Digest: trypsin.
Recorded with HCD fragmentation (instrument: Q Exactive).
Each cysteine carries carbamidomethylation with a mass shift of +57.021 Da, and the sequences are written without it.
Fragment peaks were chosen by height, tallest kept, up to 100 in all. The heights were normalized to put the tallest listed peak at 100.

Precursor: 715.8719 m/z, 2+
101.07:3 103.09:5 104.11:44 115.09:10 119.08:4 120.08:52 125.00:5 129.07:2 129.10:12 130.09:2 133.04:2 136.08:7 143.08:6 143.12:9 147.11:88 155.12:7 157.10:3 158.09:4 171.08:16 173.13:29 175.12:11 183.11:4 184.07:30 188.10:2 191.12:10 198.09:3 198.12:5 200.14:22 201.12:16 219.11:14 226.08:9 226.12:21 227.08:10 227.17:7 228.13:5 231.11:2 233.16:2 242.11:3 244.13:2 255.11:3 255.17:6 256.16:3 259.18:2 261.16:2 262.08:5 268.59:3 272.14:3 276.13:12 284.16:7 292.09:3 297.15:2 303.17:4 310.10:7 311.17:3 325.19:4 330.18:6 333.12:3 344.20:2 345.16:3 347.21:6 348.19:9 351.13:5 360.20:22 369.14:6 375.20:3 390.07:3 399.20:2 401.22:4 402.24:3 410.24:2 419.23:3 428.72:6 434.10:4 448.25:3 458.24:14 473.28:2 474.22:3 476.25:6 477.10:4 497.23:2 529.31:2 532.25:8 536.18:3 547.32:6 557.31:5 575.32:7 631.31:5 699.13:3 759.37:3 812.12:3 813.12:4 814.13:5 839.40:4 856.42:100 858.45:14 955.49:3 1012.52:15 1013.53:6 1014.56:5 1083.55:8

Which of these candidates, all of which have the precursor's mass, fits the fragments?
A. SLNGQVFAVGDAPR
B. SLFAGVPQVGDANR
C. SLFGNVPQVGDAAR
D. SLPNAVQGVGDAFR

Best fit: B
How many b and y ions does each candidate match? 3 for A, 15 for B, 4 for C and 2 for D.

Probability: 0.99
Interpreted peaks: [(175.12, "y1"), (360.20, "y3"), (532.25, "y5"), (631.31, "y6"), (759.37, "y7"), (856.42, "y8"), (428.72, "y8++"), (955.49, "y9"), (1012.52, "y10"), (1083.55, "y11"), (201.12, "b2"), (348.19, "b3"), (419.23, "b4"), (476.25, "b5"), (575.32, "b6"), (158.09, "y1-NH3"), (272.14, "y2-NH3"), (839.40, "y8-NH3"), (183.11, "b2-H2O"), (330.18, "b3-H2O"), (401.22, "b4-H2O"), (458.24, "b5-H2O"), (557.31, "b6-H2O"), (173.13, "a2"), (448.25, "a5"), (547.32, "a6"), (228.13, "internal-AGV"), (276.13, "internal-FAG"), (325.19, "internal-VPQ"), (375.20, "internal-FAGV"), (497.23, "internal-PQVGD"), (101.07, "Imm-Q"), (120.08, "Imm-F")]